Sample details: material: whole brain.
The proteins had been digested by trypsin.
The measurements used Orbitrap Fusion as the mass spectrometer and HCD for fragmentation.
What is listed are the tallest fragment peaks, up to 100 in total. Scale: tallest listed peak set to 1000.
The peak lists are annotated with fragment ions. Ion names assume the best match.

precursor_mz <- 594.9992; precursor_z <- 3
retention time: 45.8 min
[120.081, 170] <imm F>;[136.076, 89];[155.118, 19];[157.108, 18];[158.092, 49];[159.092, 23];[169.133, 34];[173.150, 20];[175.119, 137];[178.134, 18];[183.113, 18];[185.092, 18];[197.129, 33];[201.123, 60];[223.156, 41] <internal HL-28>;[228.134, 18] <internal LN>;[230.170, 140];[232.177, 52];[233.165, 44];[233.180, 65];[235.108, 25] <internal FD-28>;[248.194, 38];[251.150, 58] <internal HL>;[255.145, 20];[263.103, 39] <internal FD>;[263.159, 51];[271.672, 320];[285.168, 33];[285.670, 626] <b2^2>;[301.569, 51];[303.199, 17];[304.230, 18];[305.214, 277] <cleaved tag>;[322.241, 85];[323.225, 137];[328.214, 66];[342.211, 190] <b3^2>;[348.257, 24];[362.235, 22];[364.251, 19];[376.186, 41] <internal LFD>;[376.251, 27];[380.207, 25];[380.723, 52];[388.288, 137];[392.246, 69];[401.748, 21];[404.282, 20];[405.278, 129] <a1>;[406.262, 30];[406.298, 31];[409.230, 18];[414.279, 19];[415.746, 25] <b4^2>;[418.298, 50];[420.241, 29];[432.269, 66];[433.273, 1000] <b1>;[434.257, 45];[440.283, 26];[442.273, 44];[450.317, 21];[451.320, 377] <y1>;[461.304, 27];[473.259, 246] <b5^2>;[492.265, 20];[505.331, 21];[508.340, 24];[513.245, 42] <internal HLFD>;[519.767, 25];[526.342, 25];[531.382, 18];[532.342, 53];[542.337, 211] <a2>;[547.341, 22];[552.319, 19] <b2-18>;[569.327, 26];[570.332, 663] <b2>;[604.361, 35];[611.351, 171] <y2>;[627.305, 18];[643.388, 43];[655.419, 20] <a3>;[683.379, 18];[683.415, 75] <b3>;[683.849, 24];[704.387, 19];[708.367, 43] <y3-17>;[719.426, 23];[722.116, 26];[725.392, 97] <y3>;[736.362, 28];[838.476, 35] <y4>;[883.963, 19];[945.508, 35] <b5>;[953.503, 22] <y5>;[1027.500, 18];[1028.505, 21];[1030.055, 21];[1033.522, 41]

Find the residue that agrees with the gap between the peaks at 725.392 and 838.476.
A difference of 113.084 is observed; it matches leucine or isoleucine (L/I), residue mass 113.084.

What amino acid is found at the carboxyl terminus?
The residue is lysine (K).

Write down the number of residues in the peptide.
The peptide has 9 residues.

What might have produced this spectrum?
[TMTpro]-QHLFDLNC[Carbamidomethyl]K[TMTpro]
Certainty: 99%
Alternatives: none found

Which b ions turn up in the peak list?
b1, b2, b3, b4 and b5.

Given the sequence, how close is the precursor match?
Expected m/z 594.9987; deviation +0.8 ppm.

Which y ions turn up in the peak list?
y1, y2, y3, y4 and y5.